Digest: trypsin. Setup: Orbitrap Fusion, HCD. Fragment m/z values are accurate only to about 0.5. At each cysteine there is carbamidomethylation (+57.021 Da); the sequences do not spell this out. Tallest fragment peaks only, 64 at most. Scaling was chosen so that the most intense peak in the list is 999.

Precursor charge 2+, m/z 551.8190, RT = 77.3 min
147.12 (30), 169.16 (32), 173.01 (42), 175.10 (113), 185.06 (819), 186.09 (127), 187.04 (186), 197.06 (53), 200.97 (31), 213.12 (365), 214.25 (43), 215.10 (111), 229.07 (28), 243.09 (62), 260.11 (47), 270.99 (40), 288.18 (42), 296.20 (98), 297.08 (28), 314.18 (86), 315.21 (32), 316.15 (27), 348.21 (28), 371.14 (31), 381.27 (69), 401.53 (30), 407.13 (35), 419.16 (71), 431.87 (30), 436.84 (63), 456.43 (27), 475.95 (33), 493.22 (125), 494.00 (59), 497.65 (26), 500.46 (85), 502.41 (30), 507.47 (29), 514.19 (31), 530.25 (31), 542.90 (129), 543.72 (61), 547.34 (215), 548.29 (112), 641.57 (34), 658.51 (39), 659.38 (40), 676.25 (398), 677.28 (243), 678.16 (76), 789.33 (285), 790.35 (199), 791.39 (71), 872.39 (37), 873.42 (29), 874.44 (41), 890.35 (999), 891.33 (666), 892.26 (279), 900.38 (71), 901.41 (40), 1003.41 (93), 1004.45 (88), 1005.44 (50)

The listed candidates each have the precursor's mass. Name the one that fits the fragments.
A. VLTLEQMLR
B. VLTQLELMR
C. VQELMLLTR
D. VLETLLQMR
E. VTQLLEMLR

A

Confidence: 0.99
Peak labels: 890.35: y7, 185.06: a2, 891.33: y7 M+1, 676.25: y5, 213.12: b2, 789.33: y6, 547.34: y4, 542.90: precursor-H2O 2+, 493.22: y8-H2O 2+, 175.10: y1, 296.20: b3-H2O, 1003.41: y8, 314.18: b3, 419.16: y3, 288.18: y2, 872.39: y7-H2O, 530.25: y4-NH3